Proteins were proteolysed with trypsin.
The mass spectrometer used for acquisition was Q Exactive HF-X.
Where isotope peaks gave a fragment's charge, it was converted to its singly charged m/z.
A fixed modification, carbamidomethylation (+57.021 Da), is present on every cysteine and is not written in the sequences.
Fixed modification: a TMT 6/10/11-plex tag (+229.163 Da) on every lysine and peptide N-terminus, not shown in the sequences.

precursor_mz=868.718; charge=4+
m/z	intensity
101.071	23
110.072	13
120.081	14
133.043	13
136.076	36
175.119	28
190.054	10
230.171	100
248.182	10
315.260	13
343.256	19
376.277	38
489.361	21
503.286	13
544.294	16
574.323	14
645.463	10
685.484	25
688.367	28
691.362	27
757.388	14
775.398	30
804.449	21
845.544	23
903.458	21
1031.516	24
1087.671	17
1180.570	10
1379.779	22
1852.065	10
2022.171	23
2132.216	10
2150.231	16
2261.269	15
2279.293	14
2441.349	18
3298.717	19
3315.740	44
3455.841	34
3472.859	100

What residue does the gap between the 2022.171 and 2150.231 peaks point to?
The spacing comes out at 128.060. That corresponds to glutamine (Q), residue mass 128.059.

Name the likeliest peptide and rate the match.
* ICANSQQYQQAVKDYELEAEKLR [99%]

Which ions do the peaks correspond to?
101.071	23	imm. Q
110.072	13	n/a
120.081	14	n/a
133.043	13	imm. C(cam)
136.076	36	imm. Y
175.119	28	y1
190.054	10	n/a
230.171	100	whole tag
248.182	10	n/a
315.260	13	a1
343.256	19	b1
376.277	38	n/a
489.361	21	n/a
503.286	13	b2
544.294	16	n/a
574.323	14	b3
645.463	10	y3
685.484	25	n/a
688.367	28	b4
691.362	27	n/a
757.388	14	b5-18
775.398	30	b5
804.449	21	n/a
845.544	23	y5
903.458	21	b6
1031.516	24	b7
1087.671	17	y7
1180.570	10	n/a
1379.779	22	y9
1852.065	10	y11
2022.171	23	y13
2132.216	10	y14-18
2150.231	16	y14
2261.269	15	y15-17
2279.293	14	n/a
2441.349	18	y16
3298.717	19	n/a
3315.740	44	n/a
3455.841	34	n/a
3472.859	100	n/a

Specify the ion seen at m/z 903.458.
It is b6 at m/z 903.458: the first 6 residues (ICANSQ), charge 1+.

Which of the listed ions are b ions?
b1, b2, b3, b4, b5, b6 and b7.

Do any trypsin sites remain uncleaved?
Cleavage was missed after K13 and K21, for a total of 2.

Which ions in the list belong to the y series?
y1, y3, y5, y7, y9, y11, y13, y14 and y16.